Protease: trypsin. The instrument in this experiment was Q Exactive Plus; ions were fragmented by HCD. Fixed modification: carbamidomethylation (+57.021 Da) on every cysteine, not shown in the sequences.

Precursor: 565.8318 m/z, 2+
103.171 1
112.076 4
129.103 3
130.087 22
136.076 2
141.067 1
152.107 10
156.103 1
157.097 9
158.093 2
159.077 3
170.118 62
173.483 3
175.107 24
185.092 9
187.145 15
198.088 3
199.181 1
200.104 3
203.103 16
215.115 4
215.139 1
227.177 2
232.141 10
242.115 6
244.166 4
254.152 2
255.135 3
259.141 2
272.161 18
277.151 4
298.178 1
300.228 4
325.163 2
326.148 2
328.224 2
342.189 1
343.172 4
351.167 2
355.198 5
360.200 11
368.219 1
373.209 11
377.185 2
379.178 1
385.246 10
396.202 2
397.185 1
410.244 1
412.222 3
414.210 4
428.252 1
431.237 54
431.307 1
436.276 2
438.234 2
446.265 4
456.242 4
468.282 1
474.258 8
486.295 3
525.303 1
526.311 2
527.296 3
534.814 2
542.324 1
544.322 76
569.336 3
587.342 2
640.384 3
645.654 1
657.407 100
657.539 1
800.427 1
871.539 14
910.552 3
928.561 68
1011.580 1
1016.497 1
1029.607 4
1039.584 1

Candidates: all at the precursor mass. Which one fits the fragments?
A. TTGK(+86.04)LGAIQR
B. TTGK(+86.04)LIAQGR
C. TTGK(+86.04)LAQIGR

(B)
b and y ions with a match: 9 for A, 12 for B and 10 for C.

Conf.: 90%
Matched peaks:
232.141 → y2
360.200 → y3
431.237 → y4
544.322 → y5
657.407 → y6
871.539 → y7
436.276 → y7^2
928.561 → y8
1029.607 → y9
203.103 → b2
474.258 → b4
587.342 → b5
158.093 → y1-17
215.115 → y2-17
342.189 → y3-18
343.172 → y3-17
414.210 → y4-17
527.296 → y5-17
640.384 → y6-17
185.092 → b2-18
242.115 → b3-18
456.242 → b4-18
569.336 → b5-18
175.107 → a2
446.265 → a4
141.067 → int(TG-18)
159.077 → int(TG)
199.181 → int(LI-28)
200.104 → int(AQ)
227.177 → int(LI)
244.166 → int(GK(+86.04)-28)
272.161 → int(GK(+86.04))
300.228 → int(K(+86.04)L-28)
328.224 → int(K(+86.04)L)
355.198 → int(TGK(+86.04)-18)
373.209 → int(TGK(+86.04))
385.246 → int(GK(+86.04)L)
486.295 → int(TGK(+86.04)L)